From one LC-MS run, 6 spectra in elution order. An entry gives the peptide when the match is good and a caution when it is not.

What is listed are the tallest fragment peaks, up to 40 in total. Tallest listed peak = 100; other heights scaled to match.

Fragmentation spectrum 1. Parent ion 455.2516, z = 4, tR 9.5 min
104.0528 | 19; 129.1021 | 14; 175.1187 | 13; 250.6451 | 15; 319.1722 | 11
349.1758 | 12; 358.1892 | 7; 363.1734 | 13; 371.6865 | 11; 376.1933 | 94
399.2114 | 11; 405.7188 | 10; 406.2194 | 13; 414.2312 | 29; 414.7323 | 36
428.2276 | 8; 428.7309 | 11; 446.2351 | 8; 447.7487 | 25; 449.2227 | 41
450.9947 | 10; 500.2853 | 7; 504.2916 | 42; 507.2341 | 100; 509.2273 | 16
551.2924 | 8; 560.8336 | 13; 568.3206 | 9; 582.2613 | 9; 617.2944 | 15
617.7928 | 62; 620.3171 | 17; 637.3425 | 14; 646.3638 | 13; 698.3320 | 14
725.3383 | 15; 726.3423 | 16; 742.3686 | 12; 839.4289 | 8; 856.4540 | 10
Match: NRGAQGNIITRHPVER - confident, 99%
Monoisotopic mass: 1816.9769 Da | Mass error: +0.2 ppm
Fragment assignments:
* 175.1187 = y1
* 250.6451 = y4^2+
* 319.1722 = y5^2+
* 399.2114 = b4
* 447.7487 = y7^2+
* 450.9947 = prec-NH3^4+
* 500.2853 = y4
* 504.2916 = y8^2+
* 560.8336 = y9^2+
* 620.3171 = y5-NH3
* 637.3425 = y5
* 646.3638 = y11^2+
* 698.3320 = b7

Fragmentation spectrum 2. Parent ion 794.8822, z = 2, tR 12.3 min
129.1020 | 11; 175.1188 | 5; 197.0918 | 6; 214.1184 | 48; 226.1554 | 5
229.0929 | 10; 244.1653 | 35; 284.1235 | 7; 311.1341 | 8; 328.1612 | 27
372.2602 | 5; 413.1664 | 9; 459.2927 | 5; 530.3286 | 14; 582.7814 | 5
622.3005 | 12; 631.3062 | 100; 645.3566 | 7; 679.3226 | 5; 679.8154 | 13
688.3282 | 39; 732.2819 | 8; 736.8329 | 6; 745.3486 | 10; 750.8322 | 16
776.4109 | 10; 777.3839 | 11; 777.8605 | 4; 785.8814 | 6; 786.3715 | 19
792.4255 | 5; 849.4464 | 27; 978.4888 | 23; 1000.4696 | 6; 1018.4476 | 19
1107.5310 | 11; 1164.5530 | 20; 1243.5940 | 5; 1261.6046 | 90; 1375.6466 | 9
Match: VNNPGEEGFDASKPK - confident, 99%
Monoisotopic mass: 1587.7529 Da | Mass error: -1.9 ppm
Fragment assignments:
* 129.1020 = y1-H2O
* 197.0918 = b2-NH3
* 214.1184 = b2
* 226.1554 = y2-H2O
* 229.0929 = internal-NN
* 244.1653 = y2
* 284.1235 = internal-PGE
* 311.1341 = b3-NH3
* 328.1612 = b3
* 372.2602 = y3
* 413.1664 = internal-PGEE
* 459.2927 = y4
* 530.3286 = y5
* 582.7814 = y11^2+
* 622.3005 = y12-H2O^2+
* 631.3062 = y12^2+
* 645.3566 = y6
* 679.3226 = y13-H2O^2+
* 679.8154 = y13-NH3^2+
* 688.3282 = y13^2+
* 736.8329 = y14-NH3^2+
* 745.3486 = y14^2+
* 785.8814 = prec-H2O^2+
* 786.3715 = prec-NH3^2+
* 792.4255 = y7
* 849.4464 = y8
* 978.4888 = y9
* 1107.5310 = y10
* 1164.5530 = y11
* 1243.5940 = y12-H2O
* 1261.6046 = y12
* 1375.6466 = y13

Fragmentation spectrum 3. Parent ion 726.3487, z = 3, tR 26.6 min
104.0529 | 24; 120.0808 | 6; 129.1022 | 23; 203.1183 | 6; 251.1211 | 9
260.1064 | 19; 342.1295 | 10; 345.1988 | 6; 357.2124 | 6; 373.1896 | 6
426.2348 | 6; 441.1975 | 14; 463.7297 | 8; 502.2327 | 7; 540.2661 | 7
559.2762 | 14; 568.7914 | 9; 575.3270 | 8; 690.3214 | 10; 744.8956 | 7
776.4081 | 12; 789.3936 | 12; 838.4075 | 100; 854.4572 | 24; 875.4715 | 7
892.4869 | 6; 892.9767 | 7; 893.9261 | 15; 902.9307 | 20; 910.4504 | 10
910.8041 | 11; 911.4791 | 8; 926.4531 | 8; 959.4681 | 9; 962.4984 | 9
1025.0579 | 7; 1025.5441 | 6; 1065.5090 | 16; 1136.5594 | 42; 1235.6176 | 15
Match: AGMLEPEDVVACSGSGVSGAGRK - fairly confident, 90%
Monoisotopic mass: 2176.0253 Da | Mass error: -0.5 ppm
Fragment assignments:
* 104.0529 = Imm-M
* 129.1022 = y1-H2O
* 260.1064 = b3
* 342.1295 = internal-PED
* 373.1896 = b4
* 441.1975 = internal-PEDV
* 502.2327 = b5
* 540.2661 = internal-PEDVV
* 575.3270 = y6
* 838.4075 = y18^2+
* 875.4715 = y10
* 893.9261 = y19-H2O^2+
* 902.9307 = y19^2+
* 959.4681 = y20^2+
* 962.4984 = y11
* 1065.5090 = y12
* 1136.5594 = y13
* 1235.6176 = y14

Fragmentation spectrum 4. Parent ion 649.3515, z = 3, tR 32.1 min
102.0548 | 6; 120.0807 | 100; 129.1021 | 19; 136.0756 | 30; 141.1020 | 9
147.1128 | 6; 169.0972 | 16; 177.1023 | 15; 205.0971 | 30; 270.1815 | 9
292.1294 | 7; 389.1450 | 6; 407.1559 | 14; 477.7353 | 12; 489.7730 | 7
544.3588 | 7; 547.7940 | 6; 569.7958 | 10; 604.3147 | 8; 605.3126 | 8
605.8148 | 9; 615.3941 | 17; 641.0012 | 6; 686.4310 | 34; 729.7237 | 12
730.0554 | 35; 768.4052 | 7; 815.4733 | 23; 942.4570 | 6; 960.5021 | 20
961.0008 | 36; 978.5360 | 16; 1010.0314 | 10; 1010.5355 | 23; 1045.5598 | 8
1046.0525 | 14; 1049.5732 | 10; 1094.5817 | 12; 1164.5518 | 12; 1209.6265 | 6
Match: GVLLVDGKPAMNFPVCTGK - tentative, 60%
Fragment assignments:
* 120.0807 = Imm-F
* 129.1021 = a2
* 147.1128 = y1
* 270.1815 = b3
* 604.3147 = y6
* 1164.5518 = y11

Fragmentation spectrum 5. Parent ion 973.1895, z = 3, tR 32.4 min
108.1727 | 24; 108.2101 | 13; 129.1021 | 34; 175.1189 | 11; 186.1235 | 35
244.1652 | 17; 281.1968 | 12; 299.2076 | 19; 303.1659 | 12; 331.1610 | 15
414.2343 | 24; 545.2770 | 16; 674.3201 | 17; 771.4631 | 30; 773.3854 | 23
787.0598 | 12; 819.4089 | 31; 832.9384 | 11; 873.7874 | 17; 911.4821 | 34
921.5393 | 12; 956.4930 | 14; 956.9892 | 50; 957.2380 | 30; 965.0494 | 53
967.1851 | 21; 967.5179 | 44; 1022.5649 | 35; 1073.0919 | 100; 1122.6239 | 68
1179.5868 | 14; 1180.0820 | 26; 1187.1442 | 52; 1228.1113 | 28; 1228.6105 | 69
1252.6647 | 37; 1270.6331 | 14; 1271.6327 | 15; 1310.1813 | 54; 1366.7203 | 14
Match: GKIDMEVTDSGKDLLIIREVPYGVNR - fairly confident, 90%
Monoisotopic mass: 2916.5379 Da | Mass error: +3.0 ppm
Fragment assignments:
* 175.1189 = y1
* 186.1235 = b2
* 281.1968 = b3-H2O
* 299.2076 = b3
* 414.2343 = b4
* 545.2770 = b5
* 674.3201 = b6
* 771.4631 = y13^2+
* 773.3854 = b7
* 873.7874 = y23^3+
* 911.4821 = y24^3+
* 921.5393 = y16^2+
* 965.0494 = y17^2+
* 967.1851 = prec-H2O^3+
* 967.5179 = prec-NH3^3+
* 1022.5649 = y18^2+
* 1073.0919 = y19^2+
* 1122.6239 = y20^2+
* 1187.1442 = y21^2+
* 1252.6647 = y22^2+
* 1310.1813 = y23^2+
* 1366.7203 = y24^2+

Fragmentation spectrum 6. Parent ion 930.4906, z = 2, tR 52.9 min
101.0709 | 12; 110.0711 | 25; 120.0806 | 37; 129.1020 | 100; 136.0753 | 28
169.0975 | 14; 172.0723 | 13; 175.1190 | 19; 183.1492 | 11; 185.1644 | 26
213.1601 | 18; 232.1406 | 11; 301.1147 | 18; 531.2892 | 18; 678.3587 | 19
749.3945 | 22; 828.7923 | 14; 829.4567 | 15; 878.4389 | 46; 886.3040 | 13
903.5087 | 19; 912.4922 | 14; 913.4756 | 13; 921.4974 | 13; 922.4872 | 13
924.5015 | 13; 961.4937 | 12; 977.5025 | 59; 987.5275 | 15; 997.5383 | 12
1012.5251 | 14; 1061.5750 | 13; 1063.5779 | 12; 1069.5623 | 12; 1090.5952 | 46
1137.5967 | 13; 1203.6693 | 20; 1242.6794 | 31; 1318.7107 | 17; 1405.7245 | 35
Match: VLNGASDLLVEAFGEIGR - fairly confident, 90%
Monoisotopic mass: 1858.9789 Da | Mass error: -6.6 ppm
Fragment assignments:
* 120.0806 = Imm-F
* 172.0723 = internal-NG
* 175.1190 = y1
* 185.1644 = a2
* 213.1601 = b2
* 232.1406 = y2
* 531.2892 = y5
* 678.3587 = y6
* 749.3945 = y7
* 878.4389 = y8
* 921.4974 = prec-H2O^2+
* 977.5025 = y9
* 1090.5952 = y10
* 1203.6693 = y11
* 1318.7107 = y12
* 1405.7245 = y13

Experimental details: Source organism: Akkermansia muciniphila ATCC BAA-835. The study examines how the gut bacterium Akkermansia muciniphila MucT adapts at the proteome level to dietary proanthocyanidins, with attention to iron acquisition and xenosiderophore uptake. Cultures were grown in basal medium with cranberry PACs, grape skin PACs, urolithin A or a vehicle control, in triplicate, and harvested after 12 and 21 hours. Experimental condition: strain: MucT (ATCC BAA-835); material: cells; medium: basal medium; treatment: vehicle control; time: 21 h. The enzyme used for digestion was trypsin. Data were collected with HCD fragmentation on Orbitrap Exploris 480.